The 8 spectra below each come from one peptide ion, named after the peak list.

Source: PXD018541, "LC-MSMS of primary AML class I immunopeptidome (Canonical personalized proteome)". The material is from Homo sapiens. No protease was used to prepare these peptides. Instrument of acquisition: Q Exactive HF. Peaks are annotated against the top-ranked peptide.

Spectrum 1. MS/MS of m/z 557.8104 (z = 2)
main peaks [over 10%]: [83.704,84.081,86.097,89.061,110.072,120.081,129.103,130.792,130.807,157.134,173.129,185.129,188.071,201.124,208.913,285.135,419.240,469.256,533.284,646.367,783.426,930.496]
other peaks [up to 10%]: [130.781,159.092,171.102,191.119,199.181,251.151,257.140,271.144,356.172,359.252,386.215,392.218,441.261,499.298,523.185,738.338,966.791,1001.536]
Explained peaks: immonium L/I 86.097, immonium H 110.072, immonium F 120.081, a2 157.134, b2 185.129, int. HL 251.151, int. FH-CO 257.140, int. FH 285.135, int. AFH 356.172, y6²⁺ 392.218, y3 419.240, a4 441.261, b4 469.256, y4 533.284, y5 646.367, y6 783.426, y7 930.496, y8 1001.536
Best hit: IAFHLNPRF
Assignment confidence: 99%
Monoisotopic mass: 1113.6083 Da | Explained intensity: 70% | Bonds covered: 6 of 8 | Residues the ladder does not order: P7-F9

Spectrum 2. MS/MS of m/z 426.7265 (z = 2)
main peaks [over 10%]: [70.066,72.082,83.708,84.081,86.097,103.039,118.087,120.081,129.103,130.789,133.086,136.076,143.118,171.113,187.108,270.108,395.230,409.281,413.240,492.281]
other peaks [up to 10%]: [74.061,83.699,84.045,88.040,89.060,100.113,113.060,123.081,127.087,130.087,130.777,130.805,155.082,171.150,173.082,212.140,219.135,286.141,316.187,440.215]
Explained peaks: immonium P 70.066, immonium V 72.082, immonium T 74.061, immonium L/I 86.097, immonium D 88.040, y1 118.087, int. GP-CO 127.087, a2 143.118, int. GP 155.082, b2 171.113, y2 219.135, int. DGP 270.108, b3 286.141, y3 316.187, y4-H2O 395.230, y4 413.240, b5 440.215, y5-H2O 492.281
Best hit: GLDGPPPTV
Assignment confidence: 99%
Monoisotopic mass: 851.4389 Da | Explained intensity: 59% | Bonds covered: 6 of 8 | Residues the ladder does not order: G1-L2, G4-P5

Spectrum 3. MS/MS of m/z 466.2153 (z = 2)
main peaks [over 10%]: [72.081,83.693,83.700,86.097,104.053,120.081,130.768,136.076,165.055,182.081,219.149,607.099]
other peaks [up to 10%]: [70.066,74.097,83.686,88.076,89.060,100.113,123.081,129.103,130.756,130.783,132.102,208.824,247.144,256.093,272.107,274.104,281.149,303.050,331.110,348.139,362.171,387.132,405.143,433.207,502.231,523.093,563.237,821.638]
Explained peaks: immonium V 72.081, immonium M 104.053, immonium F 120.081, immonium Y 136.076, y1 182.081, a2 219.149, b2 247.144, int. DAS-H2O 256.093, int. DAS 274.104, y2 281.149, b3 362.171, int. DASM 405.143, b4 433.207, b5-H2O 502.231
Best hit: FVDASMVY
Assignment confidence: 99%
Monoisotopic mass: 930.4157 Da | Explained intensity: 57% | Bonds covered: 5 of 7 | Residues the ladder does not order: F1-V2, S5-M6

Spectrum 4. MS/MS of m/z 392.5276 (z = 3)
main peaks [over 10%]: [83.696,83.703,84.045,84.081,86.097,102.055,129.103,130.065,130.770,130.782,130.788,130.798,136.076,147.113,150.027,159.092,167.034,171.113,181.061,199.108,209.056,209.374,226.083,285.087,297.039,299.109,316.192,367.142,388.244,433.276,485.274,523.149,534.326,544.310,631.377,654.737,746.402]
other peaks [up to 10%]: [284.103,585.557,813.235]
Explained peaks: immonium E-H2O 84.045, immonium K-NH3 84.081, a1 102.055, y1-H2O 129.103, y1 147.113, immonium W 159.092, b2-H2O 226.083, y6²⁺ 316.192, y4 433.276, int. PTGTK 485.274, y5 534.326, y6 631.377, y7 746.402
Best hit: ENWDPTGTKK
Assignment confidence: 99%
Monoisotopic mass: 1174.5619 Da | Explained intensity: 45% | Bonds covered: 5 of 9 | Residues the ladder does not order: E1-W3, G7-K9

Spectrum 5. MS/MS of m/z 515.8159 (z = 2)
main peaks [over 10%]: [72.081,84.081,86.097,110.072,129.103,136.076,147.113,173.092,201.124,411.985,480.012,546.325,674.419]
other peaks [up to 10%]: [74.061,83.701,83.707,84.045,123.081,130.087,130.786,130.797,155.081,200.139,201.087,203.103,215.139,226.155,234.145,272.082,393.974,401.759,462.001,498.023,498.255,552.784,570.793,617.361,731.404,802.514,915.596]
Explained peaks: immonium Q-NH3 84.045, immonium K-NH3 84.081, immonium L/I 86.097, y1-H2O 129.103, y1-NH3 130.087, y1 147.113, a2 201.124, y2 234.145, y7²⁺ 401.759, y5 546.325, y6 674.419, y7 802.514, y8 915.596
Best hit: DIKKALQSK
Assignment confidence: 99%
Monoisotopic mass: 1029.6182 Da | Explained intensity: 58% | Bonds covered: 6 of 8 | Residues the ladder does not order: A5-Q7

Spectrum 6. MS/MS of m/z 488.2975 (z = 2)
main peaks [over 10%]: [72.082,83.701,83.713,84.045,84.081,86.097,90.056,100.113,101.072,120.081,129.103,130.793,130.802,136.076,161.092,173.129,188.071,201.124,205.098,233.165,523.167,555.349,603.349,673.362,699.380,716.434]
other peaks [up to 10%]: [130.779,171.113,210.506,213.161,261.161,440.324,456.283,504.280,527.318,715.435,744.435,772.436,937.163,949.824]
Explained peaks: immonium V 72.082, immonium K-NH3 84.081, immonium L/I 86.097, y1 90.056, immonium F 120.081, y2 161.092, int. VA 171.113, int. VL 213.161, a2 233.165, b2 261.161, int. KVLV 440.324, int. LDKV 456.283, b4 504.280, b5 603.349, y7 715.435, b6 716.434
Best hit: FLDKVLVAA
Assignment confidence: 99%
Monoisotopic mass: 974.5801 Da | Explained intensity: 59% | Bonds covered: 6 of 8 | Residues the ladder does not order: F1-L2, D3-K4

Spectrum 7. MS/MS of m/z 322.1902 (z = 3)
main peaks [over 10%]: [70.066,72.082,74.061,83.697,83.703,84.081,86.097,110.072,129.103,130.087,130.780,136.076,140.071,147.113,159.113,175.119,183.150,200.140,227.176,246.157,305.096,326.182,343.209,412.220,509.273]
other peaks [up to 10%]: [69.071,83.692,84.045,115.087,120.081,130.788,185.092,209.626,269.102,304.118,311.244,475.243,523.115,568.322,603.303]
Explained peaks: immonium P 70.066, immonium K-NH3 84.081, immonium L/I 86.097, y1 175.119, b2 200.140, y2 246.157, y3-NH3 326.182, y3 343.209, b4 412.220, b5 509.273
Best hit: KADPPLPAR
Assignment confidence: 99%
Monoisotopic mass: 963.5502 Da | Explained intensity: 44% | Bonds covered: 6 of 8 | Residues the ladder does not order: K1-A2, D3-P4

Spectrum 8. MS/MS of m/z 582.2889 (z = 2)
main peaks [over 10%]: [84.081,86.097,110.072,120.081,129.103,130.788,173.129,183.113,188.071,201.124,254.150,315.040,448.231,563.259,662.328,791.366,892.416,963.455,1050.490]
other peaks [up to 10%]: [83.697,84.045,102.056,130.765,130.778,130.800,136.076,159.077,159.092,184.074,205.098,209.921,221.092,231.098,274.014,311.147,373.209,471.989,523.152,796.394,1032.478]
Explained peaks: immonium E-H2O 84.045, immonium L/I 86.097, immonium E 102.056, int. SA 159.077, immonium W 159.092, a2 173.129, b2-H2O 183.113, b2 201.124, y1 205.098, int. TE 231.098, b3-H2O 254.150, b4 373.209, y3 448.231, y4 563.259, y5 662.328, y6 791.366, y7 892.416, y8 963.455, y9-H2O 1032.478, y9 1050.490
Best hit: ISATEVDSRW
Assignment confidence: 99%
Monoisotopic mass: 1162.5619 Da | Explained intensity: 70% | Bonds covered: 8 of 9 | Residues the ladder does not order: S8-R9